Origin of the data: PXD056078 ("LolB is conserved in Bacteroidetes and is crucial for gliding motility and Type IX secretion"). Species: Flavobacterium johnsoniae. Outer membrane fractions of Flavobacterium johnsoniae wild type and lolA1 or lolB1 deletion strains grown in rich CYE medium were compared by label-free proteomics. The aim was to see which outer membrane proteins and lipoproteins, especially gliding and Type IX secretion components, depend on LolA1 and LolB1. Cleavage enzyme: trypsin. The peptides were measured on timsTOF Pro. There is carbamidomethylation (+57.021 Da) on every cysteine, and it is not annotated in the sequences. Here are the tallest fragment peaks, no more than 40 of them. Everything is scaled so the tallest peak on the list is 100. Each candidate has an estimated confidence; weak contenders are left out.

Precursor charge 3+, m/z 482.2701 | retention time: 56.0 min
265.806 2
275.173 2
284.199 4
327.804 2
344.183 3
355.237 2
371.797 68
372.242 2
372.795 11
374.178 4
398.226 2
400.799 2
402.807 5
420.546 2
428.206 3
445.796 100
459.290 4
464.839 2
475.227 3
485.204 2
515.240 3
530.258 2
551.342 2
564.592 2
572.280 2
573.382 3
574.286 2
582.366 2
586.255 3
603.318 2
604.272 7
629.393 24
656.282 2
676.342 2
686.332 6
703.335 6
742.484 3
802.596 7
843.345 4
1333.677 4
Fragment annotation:
* 275.173 = y2 +QK
* 459.290 = y4 +AL
* 629.393 = y6 +GL
* 742.484 = y7 +I
* 344.183 = b3 +TEL
* 475.227 = b4 +M
* 604.272 = b5 +E
* 703.335 = b6 +V
* 586.255 = b5-H2O
Possible identities:
1) TELMEVIGLALQK (prob. 0.90)
Elemental formula: C64H113N15O20S | Precursor error: -8.5 ppm | Intensity explained: 18% | Cleavages seen: 7 of 12 | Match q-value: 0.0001 | Protein match: alcohol dehydrogenase (SAMN05444388_11243, A0A1M5TUD4) | Position in protein: 295-307 | Organism: Flavobacterium johnsoniae | Observed mass: 1443.788 Da | Order not shown by the fragments: T1-L3, G8-L9, A10-L11, Q12-K13